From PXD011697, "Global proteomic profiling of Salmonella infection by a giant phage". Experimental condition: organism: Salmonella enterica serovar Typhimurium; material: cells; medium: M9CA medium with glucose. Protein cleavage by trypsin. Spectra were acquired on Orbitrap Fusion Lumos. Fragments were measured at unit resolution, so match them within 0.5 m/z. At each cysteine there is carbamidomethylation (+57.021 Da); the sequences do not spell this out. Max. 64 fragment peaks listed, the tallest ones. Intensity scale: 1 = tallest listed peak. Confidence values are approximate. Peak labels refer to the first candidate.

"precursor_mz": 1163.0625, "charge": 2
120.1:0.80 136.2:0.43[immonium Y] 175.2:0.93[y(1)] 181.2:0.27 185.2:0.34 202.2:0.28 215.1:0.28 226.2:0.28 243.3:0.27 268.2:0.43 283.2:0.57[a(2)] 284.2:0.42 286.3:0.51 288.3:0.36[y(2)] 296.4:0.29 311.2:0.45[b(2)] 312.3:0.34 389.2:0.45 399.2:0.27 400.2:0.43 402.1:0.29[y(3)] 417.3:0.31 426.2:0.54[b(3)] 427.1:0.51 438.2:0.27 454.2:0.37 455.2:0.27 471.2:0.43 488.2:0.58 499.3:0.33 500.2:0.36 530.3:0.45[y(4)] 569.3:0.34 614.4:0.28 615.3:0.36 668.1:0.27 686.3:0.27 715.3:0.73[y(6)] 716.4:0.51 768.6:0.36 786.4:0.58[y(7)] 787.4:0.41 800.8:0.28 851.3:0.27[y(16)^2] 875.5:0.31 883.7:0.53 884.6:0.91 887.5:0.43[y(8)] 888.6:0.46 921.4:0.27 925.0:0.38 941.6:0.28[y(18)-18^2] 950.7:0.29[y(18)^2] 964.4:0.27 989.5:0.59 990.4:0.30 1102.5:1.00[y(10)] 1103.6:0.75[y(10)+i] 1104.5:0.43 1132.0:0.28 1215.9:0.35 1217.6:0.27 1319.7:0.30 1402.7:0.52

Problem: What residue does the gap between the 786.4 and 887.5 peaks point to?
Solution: Observed difference: 101.1. Matching residue: threonine (T). Residue mass: 101.0.

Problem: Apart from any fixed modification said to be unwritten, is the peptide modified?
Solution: No.

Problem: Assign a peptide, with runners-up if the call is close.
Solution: FYDPTSGGVWLNTTAGQQNIR (confidence 99%)

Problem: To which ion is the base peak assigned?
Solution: m/z 1102.5 represents y(10), namely the last 10 residues (NTTAGQQNIR), charge 1+.

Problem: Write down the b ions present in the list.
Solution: b2 and b3.

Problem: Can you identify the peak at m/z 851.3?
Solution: The peak at m/z 851.3 is the ion y(16)^2, which here means the last 16 residues (SGGVWLNTTAGQQNIR), charge 2+.

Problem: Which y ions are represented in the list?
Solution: y1, y2, y3, y4, y6, y7, y8, y10, y16 and y18.